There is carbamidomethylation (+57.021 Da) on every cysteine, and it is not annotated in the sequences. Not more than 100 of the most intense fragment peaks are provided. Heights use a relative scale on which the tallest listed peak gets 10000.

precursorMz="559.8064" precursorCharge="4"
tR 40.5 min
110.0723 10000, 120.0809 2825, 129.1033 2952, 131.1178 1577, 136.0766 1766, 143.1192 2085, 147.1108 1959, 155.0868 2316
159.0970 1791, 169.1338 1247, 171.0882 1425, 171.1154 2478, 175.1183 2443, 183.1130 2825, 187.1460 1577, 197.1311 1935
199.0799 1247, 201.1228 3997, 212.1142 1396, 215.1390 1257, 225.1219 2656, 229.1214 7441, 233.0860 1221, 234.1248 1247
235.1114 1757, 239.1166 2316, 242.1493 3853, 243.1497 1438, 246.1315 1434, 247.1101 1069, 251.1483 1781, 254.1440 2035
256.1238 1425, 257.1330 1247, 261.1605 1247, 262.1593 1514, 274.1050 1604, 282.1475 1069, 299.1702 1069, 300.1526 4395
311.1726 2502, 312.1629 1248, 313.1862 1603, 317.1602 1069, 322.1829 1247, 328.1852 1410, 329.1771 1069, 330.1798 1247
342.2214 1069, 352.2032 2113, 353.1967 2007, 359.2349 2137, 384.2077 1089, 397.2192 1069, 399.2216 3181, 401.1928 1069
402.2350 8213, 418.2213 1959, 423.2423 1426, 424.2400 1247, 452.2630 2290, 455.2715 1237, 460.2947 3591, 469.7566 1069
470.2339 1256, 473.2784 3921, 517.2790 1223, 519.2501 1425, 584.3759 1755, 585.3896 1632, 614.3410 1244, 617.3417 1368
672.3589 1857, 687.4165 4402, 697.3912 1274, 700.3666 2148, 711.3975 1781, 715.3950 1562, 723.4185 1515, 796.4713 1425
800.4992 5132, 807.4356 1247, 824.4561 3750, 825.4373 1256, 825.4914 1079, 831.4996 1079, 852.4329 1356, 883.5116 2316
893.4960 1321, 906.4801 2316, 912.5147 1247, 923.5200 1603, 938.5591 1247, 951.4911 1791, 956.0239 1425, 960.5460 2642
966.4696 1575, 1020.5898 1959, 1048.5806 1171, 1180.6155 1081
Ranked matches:
* IDPVNFRPLSHCLQVTLAR [almost certain]
Modified residues: only the fixed ones
Molecular formula: C99H162N30O27S
Error: +0.8 ppm
Source protein: Hemoglobin subunit zeta (GLNE3, A0A1K0GY72)
Position in protein: 94-112
Taxon: Oryctolagus cuniculus
Residues whose order the peaks leave open: I1-D2, N5-H11, Q14-V15, L17-A18
Assignments: immonium H = 110.07, b2 = 229.12, y7 = 800.50, y6 = 687.42, a2 = 201.12, b7-H2O = 824.46, y4 = 460.29, immonium F = 120.08, y8 = 960.55, int. PVN = 311.17, y1 = 175.12, y15++ = 906.48, y3 = 359.23, int. NFR = 418.22, int. PVNFRP = 711.40, y16++ = 956.02, b7-NH3 = 825.44, int. PVNFR = 614.34, b13+++ = 517.28

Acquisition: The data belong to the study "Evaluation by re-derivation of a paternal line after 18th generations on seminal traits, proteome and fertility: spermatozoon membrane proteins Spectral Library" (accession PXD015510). Taxon: Oryctolagus cuniculus cuniculus. Digestion protease: trypsin. The peptides were measured on TripleTOF 5600.